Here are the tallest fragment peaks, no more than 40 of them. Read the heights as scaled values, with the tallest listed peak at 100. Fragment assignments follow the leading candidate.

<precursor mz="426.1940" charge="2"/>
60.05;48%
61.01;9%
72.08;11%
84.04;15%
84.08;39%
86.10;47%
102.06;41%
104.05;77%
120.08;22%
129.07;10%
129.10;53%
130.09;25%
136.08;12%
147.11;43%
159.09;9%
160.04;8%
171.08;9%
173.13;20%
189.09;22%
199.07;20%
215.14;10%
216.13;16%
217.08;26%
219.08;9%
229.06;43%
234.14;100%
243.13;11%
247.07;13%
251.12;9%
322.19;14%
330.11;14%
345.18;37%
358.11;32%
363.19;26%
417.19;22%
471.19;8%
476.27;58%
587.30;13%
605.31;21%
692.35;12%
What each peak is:
mz,ion
147.11,y(1)
234.14,y(2)
363.19,y(3)
476.27,y(4)
605.31,y(5)
692.35,y(6)
160.04,b(1)
247.07,b(2)
129.10,y(1)-H2O
130.09,y(1)-NH3
216.13,y(2)-H2O
345.18,y(3)-H2O
587.30,y(5)-H2O
229.06,b(2)-H2O
358.11,b(3)-H2O
471.19,b(4)-H2O
219.08,a(2)
417.19,precursor-H2O²⁺
189.09,internal-SE-CO
199.07,internal-SE-H2O
215.14,internal-EI-CO
217.08,internal-SE
243.13,internal-EI
60.05,imm S
84.04,imm E-H2O
84.08,imm K-NH3
86.10,imm L/I
102.06,imm E
104.05,imm M
Proposed sequence: [Formyl]-MSEIESK - 85%
PTMs: formylation on the N-terminus | Molecular formula: C34H58N8O15S | Monoisotopic mass: 850.3742 Da | Cleavages seen: 6 of 6 | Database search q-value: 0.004 | Protein match: Acyl carrier protein (acpP, D8DXQ0) | Residues: 1-7 | Organism: Segatella baroniae | Neutral mass: 850.373 Da | Residues whose order the peaks leave open: none

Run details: The sample was taken from Segatella baroniae B14. Sample conditions: strain: B14; material: cells; medium: M2-B. The digesting enzyme was trypsin. Setup: Q Exactive HF, HCD.